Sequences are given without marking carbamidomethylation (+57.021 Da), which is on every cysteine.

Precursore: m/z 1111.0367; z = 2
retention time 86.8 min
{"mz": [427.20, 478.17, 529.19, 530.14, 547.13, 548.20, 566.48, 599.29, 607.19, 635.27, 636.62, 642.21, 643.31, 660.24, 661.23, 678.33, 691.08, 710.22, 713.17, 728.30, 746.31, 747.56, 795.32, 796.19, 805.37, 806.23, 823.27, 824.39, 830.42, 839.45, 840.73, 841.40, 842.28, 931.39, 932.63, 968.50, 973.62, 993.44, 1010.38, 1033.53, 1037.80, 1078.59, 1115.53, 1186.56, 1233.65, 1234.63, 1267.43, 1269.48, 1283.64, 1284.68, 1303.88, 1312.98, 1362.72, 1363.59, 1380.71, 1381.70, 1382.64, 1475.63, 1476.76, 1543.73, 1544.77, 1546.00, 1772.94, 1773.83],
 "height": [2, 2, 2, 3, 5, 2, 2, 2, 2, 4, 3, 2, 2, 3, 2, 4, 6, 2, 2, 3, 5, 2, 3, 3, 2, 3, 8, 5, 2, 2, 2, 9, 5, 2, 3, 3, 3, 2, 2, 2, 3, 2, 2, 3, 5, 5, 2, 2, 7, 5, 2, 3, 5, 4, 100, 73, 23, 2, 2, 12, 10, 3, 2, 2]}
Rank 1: SFQSDIYPPAPSGKPSLTAEE (very strong)
PTMs: none
Molecular formula: C99H149N23O35
Calculated mass: 2220.0586 Da
Error: +0.1 ppm
Backbone bonds with an ion: 7 of 20
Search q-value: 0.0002
Species: Schizosaccharomyces pombe
Measured neutral mass: 2220.059 Da
Residues whose order the peaks leave open: S1-I6, P9-S12, G13-K14, P15-S16, T18-E21
Assignments:
746.31  y7
931.39  y9
1283.64  y13
1380.71  y14
691.08  y14(2+)
1543.73  y15
678.33  b6
841.40  b7
830.42  b16(2+)
1772.94  b17
728.30  y7-H2O
1362.72  y14-H2O
547.13  b5-H2O
660.24  b6-H2O
823.27  b7-H2O
842.28  b7 isotope
1284.68  y13 isotope
1381.70  y14 isotope
1544.77  y15 isotope

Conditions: The material is from Schizosaccharomyces pombe OY26. Experimental condition: strain: oy26; material: whole cell lysate; extract: in-gel digest with GluC. Peptides were generated by digestion with Glu-C. How were the spectra acquired? On LTQ Orbitrap Elite, using CID. Fragment masses are of low resolution, good to about 0.5 m/z.